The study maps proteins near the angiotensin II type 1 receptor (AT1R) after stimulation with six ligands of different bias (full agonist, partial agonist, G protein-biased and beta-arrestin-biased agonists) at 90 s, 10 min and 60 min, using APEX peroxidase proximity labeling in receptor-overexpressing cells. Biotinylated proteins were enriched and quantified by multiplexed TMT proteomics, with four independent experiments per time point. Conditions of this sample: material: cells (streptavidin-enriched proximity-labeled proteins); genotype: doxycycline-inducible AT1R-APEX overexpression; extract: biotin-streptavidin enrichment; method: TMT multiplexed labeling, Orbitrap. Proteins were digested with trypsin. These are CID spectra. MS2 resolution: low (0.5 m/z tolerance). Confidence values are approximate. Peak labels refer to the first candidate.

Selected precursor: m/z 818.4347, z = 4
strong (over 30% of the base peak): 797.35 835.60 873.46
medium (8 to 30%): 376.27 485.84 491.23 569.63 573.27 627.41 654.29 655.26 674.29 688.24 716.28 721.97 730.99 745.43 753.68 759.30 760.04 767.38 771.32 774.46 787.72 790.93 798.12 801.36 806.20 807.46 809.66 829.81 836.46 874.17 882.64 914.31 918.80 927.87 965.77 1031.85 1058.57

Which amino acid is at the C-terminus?
Lysine [K].

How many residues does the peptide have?
23 residues.

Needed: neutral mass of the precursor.
It comes to 3269.710 Da, via (m/z − 1.00728) × 4.

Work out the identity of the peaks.
376.27: y1
491.23: y2
654.29: y3
767.38: y4
573.27: b3
485.84: b6++
797.35: b18+++
835.60: b19+++
873.46: b20+++
655.26: y3 13C

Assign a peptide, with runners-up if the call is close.
* [TMT6plex]-DLDFLHSVFQDQHLHTLLDLYDK[TMT6plex]: 99%

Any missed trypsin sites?
Count: 0.

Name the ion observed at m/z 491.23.
You are looking at y2 at m/z 491.23, which corresponds to the last 2 residues (DK), charge 1+.

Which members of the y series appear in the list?
y1, y2, y3 and y4.